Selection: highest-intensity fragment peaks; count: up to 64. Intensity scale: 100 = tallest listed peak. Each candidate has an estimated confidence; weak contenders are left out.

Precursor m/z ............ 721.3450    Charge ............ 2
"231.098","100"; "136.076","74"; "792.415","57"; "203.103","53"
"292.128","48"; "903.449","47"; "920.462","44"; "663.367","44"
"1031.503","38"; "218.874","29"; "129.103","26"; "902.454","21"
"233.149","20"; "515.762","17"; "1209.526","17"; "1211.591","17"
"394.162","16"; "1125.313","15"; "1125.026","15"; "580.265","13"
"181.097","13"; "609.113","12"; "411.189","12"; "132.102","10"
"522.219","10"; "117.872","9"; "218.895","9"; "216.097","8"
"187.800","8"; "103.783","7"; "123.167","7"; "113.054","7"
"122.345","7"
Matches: {"TEYQQESKTNTI": "confident"}
Chemical formula: C60H96N16O25; Calculated mass: 1440.6733 Da; Mass error: +1.5 ppm; Explained intensity: 77%; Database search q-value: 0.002; Taxon: Homo sapiens
Annotated peaks:
  132.102 y1
  136.076 Y immonium
  203.103 a2
  216.097 internal-TN
  231.098 b2
  233.149 y2
  292.128 internal-YQ
  394.162 b3
  515.762 y9-H2O²⁺
  522.219 b4
  663.367 y6
  792.415 y7
  902.454 y8-H2O
  903.449 y8-NH3
  920.462 y8
  1031.503 y9-NH3
  1209.526 b10
  1211.591 y10

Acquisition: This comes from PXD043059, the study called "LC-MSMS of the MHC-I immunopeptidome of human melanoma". The material is from Homo sapiens. Undigested sample; no protease applied. MS/MS acquired on orbitrap.